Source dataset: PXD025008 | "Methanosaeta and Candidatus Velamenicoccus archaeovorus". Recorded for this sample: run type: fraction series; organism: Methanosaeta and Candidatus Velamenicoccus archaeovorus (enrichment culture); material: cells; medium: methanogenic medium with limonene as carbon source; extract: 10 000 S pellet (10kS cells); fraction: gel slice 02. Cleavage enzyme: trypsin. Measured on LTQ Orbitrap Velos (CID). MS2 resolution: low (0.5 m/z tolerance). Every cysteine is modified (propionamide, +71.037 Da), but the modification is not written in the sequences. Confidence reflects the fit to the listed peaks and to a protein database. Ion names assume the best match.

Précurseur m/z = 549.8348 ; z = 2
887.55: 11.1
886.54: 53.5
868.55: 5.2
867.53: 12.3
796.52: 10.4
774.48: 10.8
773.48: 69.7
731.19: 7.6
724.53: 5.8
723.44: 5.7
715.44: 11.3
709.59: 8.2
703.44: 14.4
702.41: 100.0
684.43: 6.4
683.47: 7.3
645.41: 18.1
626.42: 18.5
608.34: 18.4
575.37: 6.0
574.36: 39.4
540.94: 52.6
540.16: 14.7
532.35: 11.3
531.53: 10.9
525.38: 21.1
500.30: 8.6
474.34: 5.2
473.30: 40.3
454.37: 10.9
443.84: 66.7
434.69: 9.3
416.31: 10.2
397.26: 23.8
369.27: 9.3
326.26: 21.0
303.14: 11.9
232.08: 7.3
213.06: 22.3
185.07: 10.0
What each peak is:
- 702.41: y8
- 773.48: y9
- 443.84: y10²⁺
- 886.54: y10
- 540.94: parent-H2O²⁺
- 473.30: y5
- 574.36: y6
- 397.26: b4
- 213.06: b2
- 525.38: b6
- 326.26: b3
- 626.42: b7
- 608.34: b7-H2O
- 645.41: y7
- 703.44: y8 isotope
- 867.53: b10
- 303.14: y3
- 887.55: y10 isotope
- 454.37: b5
- 774.48: y9 isotope
- 796.52: b9
- 416.31: y4
- 185.07: a2
- 369.27: a4
- 500.30: y11²⁺
- 232.08: y2
- 683.47: b8
- 575.37: y6 isotope
- 474.34: y5 isotope
Possible identities:
- VLLAGATGLAGR - 99%
Molecular formula: C48H87N15O14
Calculated monoisotopic mass: 1097.6557 Da
Explained intensity: 88%
Bond coverage: 10 of 11
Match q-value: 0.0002
Observed mass: 1097.655 Da